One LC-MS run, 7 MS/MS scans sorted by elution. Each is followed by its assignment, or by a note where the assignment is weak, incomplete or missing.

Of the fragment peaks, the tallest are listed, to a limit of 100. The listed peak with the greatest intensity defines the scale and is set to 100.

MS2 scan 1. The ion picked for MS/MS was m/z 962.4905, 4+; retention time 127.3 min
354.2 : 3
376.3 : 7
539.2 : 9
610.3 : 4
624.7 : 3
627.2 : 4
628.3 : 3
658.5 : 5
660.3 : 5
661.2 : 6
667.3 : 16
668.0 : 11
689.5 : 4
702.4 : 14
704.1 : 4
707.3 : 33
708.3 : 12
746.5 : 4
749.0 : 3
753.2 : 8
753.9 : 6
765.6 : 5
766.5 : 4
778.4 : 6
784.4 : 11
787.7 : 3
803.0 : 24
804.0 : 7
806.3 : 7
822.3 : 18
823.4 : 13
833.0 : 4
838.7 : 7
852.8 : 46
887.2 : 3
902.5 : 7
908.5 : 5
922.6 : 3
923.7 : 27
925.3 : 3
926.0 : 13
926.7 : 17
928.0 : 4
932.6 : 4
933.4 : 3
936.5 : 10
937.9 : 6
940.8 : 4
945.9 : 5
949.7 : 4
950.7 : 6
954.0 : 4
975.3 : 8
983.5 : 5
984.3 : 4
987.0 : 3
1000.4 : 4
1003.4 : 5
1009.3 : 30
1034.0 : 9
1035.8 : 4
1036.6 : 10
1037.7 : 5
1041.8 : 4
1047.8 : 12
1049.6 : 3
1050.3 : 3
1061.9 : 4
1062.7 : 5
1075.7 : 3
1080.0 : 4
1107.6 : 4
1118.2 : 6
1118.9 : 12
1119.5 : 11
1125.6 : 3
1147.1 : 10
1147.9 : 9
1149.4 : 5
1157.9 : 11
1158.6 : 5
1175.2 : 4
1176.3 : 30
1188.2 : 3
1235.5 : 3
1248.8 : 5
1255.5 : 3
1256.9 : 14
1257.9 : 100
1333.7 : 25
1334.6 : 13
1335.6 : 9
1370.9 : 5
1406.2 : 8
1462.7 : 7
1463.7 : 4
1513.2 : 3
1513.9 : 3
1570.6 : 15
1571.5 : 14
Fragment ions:
376.3: y1 +K[TMT6plex]
539.2: y2 +Y
610.3: y3 +A
707.3: y4 +P
822.3: y5 +D
1036.6: y7 +LT
1107.6: y8 +A
1333.7: y10 +PE
1149.4: b9
803.0: b14^2
852.8: b15^2 +V
926.0: b16^2 +F
983.5: b17^2 +N[Deamidated]
1034.0: b18^2 +T
1118.9: b20^2 +GL
1176.3: b22^2 +GG
1257.9: b23^2 +Y
1406.2: b26^2 +PEA
1462.7: b27^2 +L
1513.2: b28^2 +T
1570.6: b29^2 +D
667.3: y10^2 or b4-NH3
708.3: y4+i
1037.7: y7+i
1334.6: y10+i
Match: [TMT6plex]-GYSFGHPSSVAGEVVFN[Deamidated]TGLGGYPEALTDPAYK[TMT6plex]
Match confidence: moderate, 80%

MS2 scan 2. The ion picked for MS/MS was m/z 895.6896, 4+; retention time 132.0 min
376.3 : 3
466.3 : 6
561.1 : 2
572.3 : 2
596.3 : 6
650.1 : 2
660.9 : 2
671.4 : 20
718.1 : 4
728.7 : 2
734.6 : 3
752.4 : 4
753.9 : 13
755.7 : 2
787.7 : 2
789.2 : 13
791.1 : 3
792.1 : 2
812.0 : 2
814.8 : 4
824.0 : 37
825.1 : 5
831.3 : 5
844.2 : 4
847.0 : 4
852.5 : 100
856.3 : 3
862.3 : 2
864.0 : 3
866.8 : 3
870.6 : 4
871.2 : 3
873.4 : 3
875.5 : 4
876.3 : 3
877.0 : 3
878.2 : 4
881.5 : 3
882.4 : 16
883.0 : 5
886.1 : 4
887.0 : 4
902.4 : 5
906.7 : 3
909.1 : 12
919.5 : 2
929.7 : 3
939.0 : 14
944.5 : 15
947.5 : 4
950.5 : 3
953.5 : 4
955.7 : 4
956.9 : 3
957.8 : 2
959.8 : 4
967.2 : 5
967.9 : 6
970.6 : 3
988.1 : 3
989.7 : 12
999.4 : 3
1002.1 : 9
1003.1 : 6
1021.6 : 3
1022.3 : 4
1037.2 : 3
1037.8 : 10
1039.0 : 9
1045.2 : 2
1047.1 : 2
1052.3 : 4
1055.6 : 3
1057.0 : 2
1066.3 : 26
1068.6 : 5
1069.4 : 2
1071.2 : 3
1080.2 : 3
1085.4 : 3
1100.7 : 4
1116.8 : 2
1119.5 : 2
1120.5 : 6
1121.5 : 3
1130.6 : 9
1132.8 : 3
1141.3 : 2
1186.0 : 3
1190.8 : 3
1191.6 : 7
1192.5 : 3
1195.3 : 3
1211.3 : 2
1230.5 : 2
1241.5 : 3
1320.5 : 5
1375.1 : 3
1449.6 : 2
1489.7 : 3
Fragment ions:
466.3: y4
824.0: y15^2
852.5: y16^2 +G
909.1: y17^2 +L
944.5: y18^2 +A
1002.1: y19^2 +D
1037.8: y20^2 +A
1066.3: y21^2 +G
1130.6: y22^2 +E
572.3: b4
671.4: b5 +V
831.3: b6 +C[Carbamidomethyl]
902.4: b7 +A
1120.5: b8 +W[Dioxidation]
1191.6: b9 +A
1320.5: b10 +E
1449.6: b11 +E
789.2: b13^2 +GA
882.4: b15^2 +DA
939.0: b16^2 +L
1121.5: b8+i
1192.5: b9+i
Match: [TMT6plex]-GATLVC[Carbamidomethyl]AW[Dioxidation]AEEGADALGPDGQLLHSDAFPPPR
Match confidence: strong, 90%
Molecular formula: C154[13C]4H240N41[15N]O51S
Error: -0.3 ppm
Protein: Ketohexokinase (Khk, P97328)

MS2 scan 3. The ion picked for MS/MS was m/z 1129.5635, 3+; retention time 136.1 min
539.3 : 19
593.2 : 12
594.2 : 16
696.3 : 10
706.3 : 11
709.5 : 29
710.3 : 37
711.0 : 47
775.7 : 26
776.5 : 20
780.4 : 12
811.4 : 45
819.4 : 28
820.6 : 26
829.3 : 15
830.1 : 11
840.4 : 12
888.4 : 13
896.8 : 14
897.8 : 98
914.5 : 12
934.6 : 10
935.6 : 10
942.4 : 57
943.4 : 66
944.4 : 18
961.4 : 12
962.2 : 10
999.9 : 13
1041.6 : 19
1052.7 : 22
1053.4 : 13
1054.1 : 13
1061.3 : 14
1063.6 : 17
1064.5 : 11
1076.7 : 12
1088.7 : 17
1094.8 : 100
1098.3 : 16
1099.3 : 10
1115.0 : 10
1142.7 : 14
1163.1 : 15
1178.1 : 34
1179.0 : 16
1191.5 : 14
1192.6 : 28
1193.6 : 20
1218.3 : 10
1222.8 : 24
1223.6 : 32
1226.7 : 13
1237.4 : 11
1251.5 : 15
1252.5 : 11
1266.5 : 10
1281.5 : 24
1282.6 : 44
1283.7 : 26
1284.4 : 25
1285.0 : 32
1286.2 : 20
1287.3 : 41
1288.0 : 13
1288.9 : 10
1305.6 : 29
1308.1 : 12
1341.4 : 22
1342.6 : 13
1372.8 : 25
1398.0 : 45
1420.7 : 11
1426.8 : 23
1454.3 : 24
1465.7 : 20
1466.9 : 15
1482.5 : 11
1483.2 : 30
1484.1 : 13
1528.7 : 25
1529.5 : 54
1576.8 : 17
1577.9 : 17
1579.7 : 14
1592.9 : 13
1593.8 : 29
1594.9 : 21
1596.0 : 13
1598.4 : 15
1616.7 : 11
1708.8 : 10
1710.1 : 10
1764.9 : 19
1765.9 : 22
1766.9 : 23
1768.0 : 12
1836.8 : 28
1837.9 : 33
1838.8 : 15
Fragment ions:
593.2: y5
706.3: y6 +L
819.4: y7 +L
934.6: y8 +D
1063.6: y9 +E
1192.6: y10 +Q[Deamidated]
1305.6: y11 +I
1465.7: y12 +C[Carbamidomethyl]
1593.8: y13 +Q
1708.8: y14 +D
1765.9: y15 +G
1836.8: y16 +A
1053.4: y18^2 +HM
1222.8: y21^2 +PLE
1308.1: y23^2 +GL
829.3: b6
942.4: b7 +L
710.3: b11^2
896.8: b15^2
961.4: b16^2 +Q
1226.7: b20^2
1482.5: b25^2
914.5: a7
811.4: b13^2 or b6-H2O
1064.5: y9+i
1193.6: y10+i
1466.9: y12+i
1594.9: y13+i
1766.9: y15+i
1837.9: y16+i
Match: [TMT6plex]-TPSQEGLPLEHMAGDQC[Carbamidomethyl]IQ[Deamidated]EDLLGLTFR at M+1
Match confidence: weak, 55%
Could also be: [TMT6plex]-TPSQEGLPLEHMAGDQ[Deamidated]C[Carbamidomethyl]IQEDLLGLTFR at M+1 [very weak, 20%]; [TMT6plex]-TPSQ[Deamidated]EGLPLEHMAGDQC[Carbamidomethyl]IQEDLLGLTFR at M+1 [very weak, 15%]
Protein: tRNA (uracil-5-)-methyltransferase homolog A (Trmt2a, Q8BNV1)

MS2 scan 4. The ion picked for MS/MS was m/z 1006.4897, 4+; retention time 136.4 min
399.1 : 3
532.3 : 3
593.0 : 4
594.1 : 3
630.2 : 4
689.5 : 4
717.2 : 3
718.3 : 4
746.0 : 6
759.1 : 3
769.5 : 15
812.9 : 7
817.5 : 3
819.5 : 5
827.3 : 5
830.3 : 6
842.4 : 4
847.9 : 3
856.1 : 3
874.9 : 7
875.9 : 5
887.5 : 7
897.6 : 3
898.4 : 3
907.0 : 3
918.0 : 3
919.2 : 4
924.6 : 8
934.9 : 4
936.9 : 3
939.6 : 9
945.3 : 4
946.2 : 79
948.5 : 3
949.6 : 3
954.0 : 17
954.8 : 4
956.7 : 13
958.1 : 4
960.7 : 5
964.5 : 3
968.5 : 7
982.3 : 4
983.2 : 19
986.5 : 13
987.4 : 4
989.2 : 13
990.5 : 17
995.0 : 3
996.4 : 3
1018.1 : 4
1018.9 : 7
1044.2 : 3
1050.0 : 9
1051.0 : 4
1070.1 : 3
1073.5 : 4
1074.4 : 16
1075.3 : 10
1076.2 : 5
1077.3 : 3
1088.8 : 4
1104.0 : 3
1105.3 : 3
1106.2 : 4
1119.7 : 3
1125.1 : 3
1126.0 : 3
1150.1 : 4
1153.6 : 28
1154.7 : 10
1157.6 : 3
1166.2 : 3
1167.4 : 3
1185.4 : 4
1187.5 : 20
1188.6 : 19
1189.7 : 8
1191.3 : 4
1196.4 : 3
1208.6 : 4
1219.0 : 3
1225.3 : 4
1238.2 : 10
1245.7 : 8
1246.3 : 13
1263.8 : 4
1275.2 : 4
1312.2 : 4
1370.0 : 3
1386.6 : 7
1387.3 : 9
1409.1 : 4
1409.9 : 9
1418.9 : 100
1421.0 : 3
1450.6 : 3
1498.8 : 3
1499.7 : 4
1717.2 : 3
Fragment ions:
986.5: y9
1153.6: y20^2
769.5: y20^3
1219.0: y21^2 +M
1312.2: y23^2 +GE
946.2: y25^3 +PD
630.2: b4
717.2: b5 +S
830.3: b6 +L
945.3: b7 +D
1074.4: b8 +E
1187.5: b9 +I
968.5: y9-H2O
987.4: y9+i
1075.3: b8+i
Match: [TMT6plex]-GIDDSLDEIPDGEMPQ[Deamidated]VDHLVFM[Oxidation]VHGIGPVC[Carbamidomethyl]DLR at M+1
Match confidence: weak, 40%
Could also be: [TMT6plex]-GIDDSLDEIPDGEMPQVDHLVFM[Oxidation]VHGIGPVC[Carbamidomethyl]DLR at M+2 [very weak, 35%]; [TMT6plex]-GIDDSLDEIPDGEM[Oxidation]PQVDHLVFMVHGIGPVC[Carbamidomethyl]DLR at M+2 [very weak, 15%]
Protein: SEC23-interacting protein (Sec23ip, Q6NZC7)

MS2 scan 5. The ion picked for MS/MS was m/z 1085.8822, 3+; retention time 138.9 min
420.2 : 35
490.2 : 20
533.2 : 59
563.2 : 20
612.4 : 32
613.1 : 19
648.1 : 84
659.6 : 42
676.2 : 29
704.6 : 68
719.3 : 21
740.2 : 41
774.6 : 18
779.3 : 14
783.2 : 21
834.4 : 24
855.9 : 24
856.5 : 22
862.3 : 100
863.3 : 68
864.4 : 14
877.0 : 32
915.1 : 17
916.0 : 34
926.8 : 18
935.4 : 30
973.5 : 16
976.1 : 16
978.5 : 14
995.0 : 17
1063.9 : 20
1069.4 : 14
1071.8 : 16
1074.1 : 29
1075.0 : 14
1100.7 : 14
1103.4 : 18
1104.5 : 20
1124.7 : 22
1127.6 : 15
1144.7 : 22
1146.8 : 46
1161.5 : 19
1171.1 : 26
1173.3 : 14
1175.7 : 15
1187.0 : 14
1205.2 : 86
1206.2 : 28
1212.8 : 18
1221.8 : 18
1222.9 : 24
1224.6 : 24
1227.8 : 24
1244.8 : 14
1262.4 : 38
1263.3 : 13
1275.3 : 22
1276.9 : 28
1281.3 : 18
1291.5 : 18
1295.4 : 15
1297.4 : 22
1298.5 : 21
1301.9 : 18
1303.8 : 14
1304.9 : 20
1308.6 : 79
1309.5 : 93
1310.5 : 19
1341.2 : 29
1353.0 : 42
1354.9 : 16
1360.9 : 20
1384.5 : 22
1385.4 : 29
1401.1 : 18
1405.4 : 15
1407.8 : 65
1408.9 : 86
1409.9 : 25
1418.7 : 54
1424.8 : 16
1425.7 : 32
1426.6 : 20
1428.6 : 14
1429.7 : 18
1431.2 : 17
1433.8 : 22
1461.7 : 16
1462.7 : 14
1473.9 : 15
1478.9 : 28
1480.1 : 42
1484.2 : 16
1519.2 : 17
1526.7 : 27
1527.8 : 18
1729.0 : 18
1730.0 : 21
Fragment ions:
420.2: y3 +MNR
533.2: y4 +I
719.3: y6 +SV
834.4: y7 +D
1425.7: y12
1526.7: y13 +T
1308.6: y24^2
1224.6: b10
1408.9: b12 +AI
1480.1: b13 +A
1730.0: b15 +SY
916.0: b16^2 +T
1418.7: b25^2
1484.2: b26^2 +M
1303.8: b23-H2O^2
1409.9: b12+i
1426.6: y12+i
1527.8: y13+i
Match: [TMT6plex]-ELPAGIN[Deamidated]SIVAIASYTGYNQEDSVIMNR
Match confidence: very weak, 35%
Could also be: [TMT6plex]-ELPAGINSIVAIASYTGYN[Deamidated]QEDSVIMNR [very weak, 25%]; [TMT6plex]-ELPAGINSIVAIASYTGYNQ[Deamidated]EDSVIMNR [very weak, 10%]

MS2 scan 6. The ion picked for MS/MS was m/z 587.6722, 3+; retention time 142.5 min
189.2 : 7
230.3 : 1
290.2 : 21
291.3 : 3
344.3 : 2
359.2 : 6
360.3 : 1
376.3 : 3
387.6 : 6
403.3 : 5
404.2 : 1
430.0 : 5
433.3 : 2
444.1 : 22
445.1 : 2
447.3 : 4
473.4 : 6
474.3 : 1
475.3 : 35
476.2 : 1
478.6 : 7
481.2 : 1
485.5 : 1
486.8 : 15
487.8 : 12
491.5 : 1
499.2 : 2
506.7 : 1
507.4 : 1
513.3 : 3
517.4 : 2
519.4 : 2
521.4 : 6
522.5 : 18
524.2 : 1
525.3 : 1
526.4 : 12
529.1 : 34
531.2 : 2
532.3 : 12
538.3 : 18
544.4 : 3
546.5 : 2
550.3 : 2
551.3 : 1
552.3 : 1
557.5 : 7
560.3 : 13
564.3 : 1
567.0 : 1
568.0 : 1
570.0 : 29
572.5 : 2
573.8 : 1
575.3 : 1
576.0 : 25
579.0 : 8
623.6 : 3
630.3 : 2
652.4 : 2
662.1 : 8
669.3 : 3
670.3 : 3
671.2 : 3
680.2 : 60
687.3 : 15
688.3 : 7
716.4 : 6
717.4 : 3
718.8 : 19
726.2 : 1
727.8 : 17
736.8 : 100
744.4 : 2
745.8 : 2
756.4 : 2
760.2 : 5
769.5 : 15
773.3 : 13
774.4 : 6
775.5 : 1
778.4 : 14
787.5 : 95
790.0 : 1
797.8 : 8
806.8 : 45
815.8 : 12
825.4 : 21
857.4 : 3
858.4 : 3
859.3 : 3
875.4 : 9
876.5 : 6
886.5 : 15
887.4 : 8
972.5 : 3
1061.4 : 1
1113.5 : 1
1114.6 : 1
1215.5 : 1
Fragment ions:
189.2: y2 +GL
290.2: y3 +T
403.3: y4 +I
687.3: y7 +GNI
875.4: y9 +ST
359.2: b1 +[TMT6plex]-E
716.4: b4 +PLF
773.3: b5 +G
886.5: b6 +I
538.3: b8^2 +ST
680.2: b11^2 +GNI
736.8: b12^2 +I
815.8: b14^2 +TG
669.3: y7-H2O
857.4: y9-H2O
529.1: b8-H2O^2
806.8: b14-H2O^2
360.3: b1+i
404.2: y4+i
688.3: y7+i
717.4: b4+i
774.4: b5+i
876.5: y9+i
887.4: b6+i
Match: [TMT6plex]-EPLFGISTGNIITGL
Match confidence: strong, 90%
Molecular formula: C78[13C]4H134N17[15N]O24
Error: +1.4 ppm
Protein: Carbamoyl-phosphate synthase [ammonia], mitochondrial (Cps1, Q8C196)

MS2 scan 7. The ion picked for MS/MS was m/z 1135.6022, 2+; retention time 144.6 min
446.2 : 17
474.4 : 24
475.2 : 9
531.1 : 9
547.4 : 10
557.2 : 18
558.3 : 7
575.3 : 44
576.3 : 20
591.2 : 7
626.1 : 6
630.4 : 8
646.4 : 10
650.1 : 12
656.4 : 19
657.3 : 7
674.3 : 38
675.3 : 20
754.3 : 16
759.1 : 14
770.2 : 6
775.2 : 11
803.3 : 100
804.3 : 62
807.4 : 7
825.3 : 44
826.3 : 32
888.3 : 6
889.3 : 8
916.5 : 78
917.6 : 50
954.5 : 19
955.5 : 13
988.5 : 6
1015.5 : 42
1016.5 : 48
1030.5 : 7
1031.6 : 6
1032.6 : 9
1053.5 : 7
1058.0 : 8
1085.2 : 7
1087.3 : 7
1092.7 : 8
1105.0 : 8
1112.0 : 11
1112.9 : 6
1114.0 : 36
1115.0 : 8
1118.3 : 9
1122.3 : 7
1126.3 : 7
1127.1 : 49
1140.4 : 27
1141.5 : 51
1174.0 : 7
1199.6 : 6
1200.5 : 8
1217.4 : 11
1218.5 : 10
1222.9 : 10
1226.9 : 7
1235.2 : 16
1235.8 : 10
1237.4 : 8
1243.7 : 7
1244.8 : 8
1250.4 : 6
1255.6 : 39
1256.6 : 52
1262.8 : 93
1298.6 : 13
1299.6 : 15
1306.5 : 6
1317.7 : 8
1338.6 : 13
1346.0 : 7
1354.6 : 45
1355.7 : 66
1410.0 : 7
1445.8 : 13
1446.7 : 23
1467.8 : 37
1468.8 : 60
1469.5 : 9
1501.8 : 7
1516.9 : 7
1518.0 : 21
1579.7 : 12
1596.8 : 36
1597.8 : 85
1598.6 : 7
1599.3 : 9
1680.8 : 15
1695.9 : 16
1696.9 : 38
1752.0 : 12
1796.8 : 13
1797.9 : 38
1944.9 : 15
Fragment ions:
591.2: y5
754.3: y6 +Y
825.3: y7 +A
954.5: y8 +E
1053.5: y9 +V
1140.4: y10 +S
1255.6: y11 +D
1354.6: y12 +V
1467.8: y13 +I
1596.8: y14 +E
1695.9: y15 +V
1796.8: y16 +T
474.4: b2 +[TMT6plex]-PF
575.3: b3 +T
674.3: b4 +V
803.3: b5 +E
916.5: b6 +I
1015.5: b7 +V
1217.4: b9 +DS
1445.8: b11 +VE
1516.9: b12 +A
807.4: y7-H2O
1579.7: y14-NH3
557.2: b3-H2O
656.4: b4-H2O
1199.6: b9-H2O
1298.6: b10-H2O
446.2: a2
547.4: a3
646.4: a4
475.2: b2+i
558.3: b3-H2O+i
576.3: b3+i
657.3: b4-H2O+i
675.3: b4+i
804.3: b5+i
917.6: b6+i
955.5: y8+i
1218.5: b9+i
Match: [TMT6plex]-PFTVEIVDSVEAYATMLR
Match confidence: very strong, 99%
Molecular formula: C100[13C]4H165N22[15N]O31S
Error: +1.4 ppm
Protein: Phosphoglucomutase-1 (Pgm1, Q9D0F9)

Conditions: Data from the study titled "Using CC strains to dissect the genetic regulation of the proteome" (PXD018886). Species of origin: Mus musculus. Liver proteomes from male and female mice of 58 Collaborative Cross inbred strains were profiled to study genetic and sex regulation of protein abundance and map protein QTLs. Samples were multiplexed in twelve TMT11plex sets with a pooled reference channel, each fractionated before LC-MS/MS. Liver lysed in urea/EPPS, reduced, alkylated, Lys-C/trypsin digested, TMT11plex labelled with pooled reference channel, basic pH reversed-phase fractionation (12 of 24 fractions), nanoLC on Accucore C18, Orbitrap Fusion Lumos SPS-MS3. Recorded for this sample: material: liver; strain: Collaborative Cross inbred strains (mixed); mixed: 10 Collaborative Cross mice of both sexes plus pooled reference channel. Proteolytic enzyme: trypsin. Run on Orbitrap Fusion Lumos, fragmented with CID. Fragments were measured at unit resolution, so match them within 0.5 m/z.